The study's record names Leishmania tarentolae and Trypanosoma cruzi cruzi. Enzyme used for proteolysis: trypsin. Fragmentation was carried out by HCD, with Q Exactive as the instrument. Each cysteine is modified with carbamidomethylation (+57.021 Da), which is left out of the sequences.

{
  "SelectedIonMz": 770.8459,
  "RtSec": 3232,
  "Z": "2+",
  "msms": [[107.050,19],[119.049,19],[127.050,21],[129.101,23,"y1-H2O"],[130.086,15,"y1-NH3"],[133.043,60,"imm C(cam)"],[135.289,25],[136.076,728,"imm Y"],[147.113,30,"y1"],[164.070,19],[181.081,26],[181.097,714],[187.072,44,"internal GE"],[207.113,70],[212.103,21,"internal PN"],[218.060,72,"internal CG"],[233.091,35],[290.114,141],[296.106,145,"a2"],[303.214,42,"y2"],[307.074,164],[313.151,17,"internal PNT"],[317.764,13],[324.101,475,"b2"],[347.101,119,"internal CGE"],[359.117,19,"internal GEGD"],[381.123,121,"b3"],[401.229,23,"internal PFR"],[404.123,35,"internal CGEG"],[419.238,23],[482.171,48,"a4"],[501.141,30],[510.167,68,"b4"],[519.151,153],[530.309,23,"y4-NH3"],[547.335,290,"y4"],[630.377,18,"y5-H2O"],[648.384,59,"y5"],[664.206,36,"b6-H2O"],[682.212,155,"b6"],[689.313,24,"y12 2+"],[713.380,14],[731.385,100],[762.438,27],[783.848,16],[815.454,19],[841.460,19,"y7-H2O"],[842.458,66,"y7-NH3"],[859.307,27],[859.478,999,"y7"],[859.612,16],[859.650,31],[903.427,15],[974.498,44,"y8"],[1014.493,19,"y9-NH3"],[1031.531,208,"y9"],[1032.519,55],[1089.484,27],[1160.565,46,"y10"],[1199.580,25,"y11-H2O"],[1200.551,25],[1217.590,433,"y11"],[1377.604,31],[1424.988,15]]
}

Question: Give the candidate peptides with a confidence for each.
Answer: YCGEGDPNTPFRK, 0.99

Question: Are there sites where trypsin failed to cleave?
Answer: 1 found, after R12.

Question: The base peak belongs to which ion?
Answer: m/z 859.478 is assigned as y7, that is, the last 7 residues (PNTPFRK), charge 1+.

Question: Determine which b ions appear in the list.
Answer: b2, b3, b4 and b6.

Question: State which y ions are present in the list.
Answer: y1, y2, y4, y5, y7, y8, y9, y10, y11 and y12.